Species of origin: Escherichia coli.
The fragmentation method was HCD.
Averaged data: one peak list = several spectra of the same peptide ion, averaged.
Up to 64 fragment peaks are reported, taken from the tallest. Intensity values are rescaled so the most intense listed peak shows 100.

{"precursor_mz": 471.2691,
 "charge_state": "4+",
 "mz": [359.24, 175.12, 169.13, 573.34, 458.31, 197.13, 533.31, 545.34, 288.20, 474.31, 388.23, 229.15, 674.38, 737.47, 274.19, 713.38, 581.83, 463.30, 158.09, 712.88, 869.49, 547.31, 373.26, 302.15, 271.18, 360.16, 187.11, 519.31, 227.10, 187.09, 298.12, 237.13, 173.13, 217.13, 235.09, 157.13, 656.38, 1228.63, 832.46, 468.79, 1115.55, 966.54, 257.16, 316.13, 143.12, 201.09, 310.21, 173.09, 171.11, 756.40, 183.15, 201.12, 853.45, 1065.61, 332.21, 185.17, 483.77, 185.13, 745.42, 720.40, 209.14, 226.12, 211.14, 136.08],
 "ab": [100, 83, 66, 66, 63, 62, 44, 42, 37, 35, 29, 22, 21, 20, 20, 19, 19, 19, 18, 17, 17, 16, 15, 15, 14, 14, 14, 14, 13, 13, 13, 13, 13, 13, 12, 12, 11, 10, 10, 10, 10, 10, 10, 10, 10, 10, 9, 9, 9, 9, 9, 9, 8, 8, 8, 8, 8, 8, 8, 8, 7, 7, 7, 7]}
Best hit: PVIKVRENEPFDVALR, probability 0.99
Formula: C85H140N24O24
Calculated monoisotopic mass: 1881.0472 Da
Residues whose order the peaks leave open: P1-V2, K4-N8
Peak labels: int VA-CO 143.12 | int AL-CO 157.13 | y1-NH3 158.09 | a2 169.13 | int VA 171.11 | y1 175.12 | int AL 185.13 | b2 197.13 | b4-NH3++ 211.14 | int EP 227.10 | y2-NH3 271.18 | y2 288.20 | b3 310.21 | y3 359.24 | int PFD 360.16 | b10+++ 388.23 | y4 458.31 | b8++ 468.79 | b9++ 533.31 | y5 573.34 | b10++ 581.83 | b12++ 712.88 | b12++ 13C 713.38 | y6 720.40 | b9 1065.61